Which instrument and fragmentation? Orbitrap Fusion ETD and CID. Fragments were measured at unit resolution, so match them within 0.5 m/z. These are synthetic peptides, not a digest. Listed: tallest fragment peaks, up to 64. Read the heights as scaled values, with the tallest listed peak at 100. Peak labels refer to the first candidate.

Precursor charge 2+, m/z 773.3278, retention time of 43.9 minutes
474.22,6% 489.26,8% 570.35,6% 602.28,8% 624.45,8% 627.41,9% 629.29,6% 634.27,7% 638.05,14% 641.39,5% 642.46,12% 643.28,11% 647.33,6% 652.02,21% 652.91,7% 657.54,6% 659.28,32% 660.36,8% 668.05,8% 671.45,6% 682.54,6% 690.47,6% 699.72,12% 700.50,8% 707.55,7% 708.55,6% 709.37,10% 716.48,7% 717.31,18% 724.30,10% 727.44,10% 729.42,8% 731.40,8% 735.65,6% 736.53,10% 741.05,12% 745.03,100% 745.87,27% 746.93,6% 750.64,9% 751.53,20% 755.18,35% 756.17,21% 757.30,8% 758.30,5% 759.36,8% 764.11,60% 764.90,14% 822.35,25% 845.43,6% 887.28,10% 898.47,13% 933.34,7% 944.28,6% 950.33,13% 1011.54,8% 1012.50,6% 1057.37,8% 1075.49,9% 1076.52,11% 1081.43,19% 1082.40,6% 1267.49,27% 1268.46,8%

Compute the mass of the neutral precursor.
By the relation M = (m/z − 1.00728) × 2, M is 1544.641 Da.

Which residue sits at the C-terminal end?
Residue: glutamate (E).

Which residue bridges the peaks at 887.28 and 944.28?
The difference is 57.00, which corresponds to glycine (G), residue mass 57.02.

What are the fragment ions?
489.26 [y4], 602.28 [y5], 634.27 [y11(2+)], 641.39 [y6-18], 659.28 [y6], 660.36 [y6 M+1], 699.72 [y12(2+) or b12(2+)], 724.30 [b6], 764.11 [p-18(2+)], 822.35 [y7], 887.28 [b7], 933.34 [y8-17], 944.28 [b8], 950.33 [y8], 1057.37 [b9], 1081.43 [y9], 1082.40 [y9 M+1], 1267.49 [y11], 1268.46 [y11 M+1]

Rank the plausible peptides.
FMGEMQYGLFHGE
Confidence: very strong

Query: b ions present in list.
b6, b7, b8 and b9.

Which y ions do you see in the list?
y4, y5, y6, y7, y8, y9 and y11.